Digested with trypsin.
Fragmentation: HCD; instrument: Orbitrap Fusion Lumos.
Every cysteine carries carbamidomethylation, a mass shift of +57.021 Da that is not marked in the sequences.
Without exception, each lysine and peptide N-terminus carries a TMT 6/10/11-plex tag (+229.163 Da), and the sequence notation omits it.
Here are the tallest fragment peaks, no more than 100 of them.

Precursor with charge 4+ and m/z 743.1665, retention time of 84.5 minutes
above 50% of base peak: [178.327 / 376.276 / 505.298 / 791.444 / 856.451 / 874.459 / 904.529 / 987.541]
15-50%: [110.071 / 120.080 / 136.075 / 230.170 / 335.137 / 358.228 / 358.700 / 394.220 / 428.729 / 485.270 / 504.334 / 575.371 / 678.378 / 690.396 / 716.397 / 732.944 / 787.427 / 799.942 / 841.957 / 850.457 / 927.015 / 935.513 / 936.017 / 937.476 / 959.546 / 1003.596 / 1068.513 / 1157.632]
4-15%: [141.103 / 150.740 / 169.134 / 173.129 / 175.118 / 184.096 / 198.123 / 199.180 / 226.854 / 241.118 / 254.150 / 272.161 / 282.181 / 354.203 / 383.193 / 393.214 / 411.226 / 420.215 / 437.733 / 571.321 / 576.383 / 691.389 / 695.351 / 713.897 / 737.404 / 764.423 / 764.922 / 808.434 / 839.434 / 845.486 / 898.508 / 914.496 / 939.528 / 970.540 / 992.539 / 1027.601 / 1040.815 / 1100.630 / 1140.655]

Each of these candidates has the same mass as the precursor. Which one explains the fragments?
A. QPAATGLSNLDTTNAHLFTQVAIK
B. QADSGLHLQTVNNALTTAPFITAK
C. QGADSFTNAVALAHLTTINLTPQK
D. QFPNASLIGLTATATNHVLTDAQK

D fits best. Count the b and y ions that match: 2 for A, 3 for B, 3 for C and 21 for D.

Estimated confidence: 0.99
Peak labels:
110.07	imm. H
120.08	imm. F
230.17	tag ion
254.15	int(ASL-18)
272.16	int(ASL)
358.23	b_1
376.28	y_1
504.33	y_2
505.30	b_2
575.37	y_3
678.38	y_10^2
690.40	y_4
713.90	y_11^2
716.40	b_4
764.42	y_12^2
764.92	y_12^2 M+1
787.43	b_5
791.44	y_5
799.94	y_13^2
841.96	y_14-17^2
850.46	y_14^2
856.45	b_6-18
874.46	b_6
904.53	y_6
935.51	y_16^2
936.02	y_16^2 M+1
959.55	a_7
987.54	b_7
1003.60	y_7
1100.63	b_8
1140.66	y_8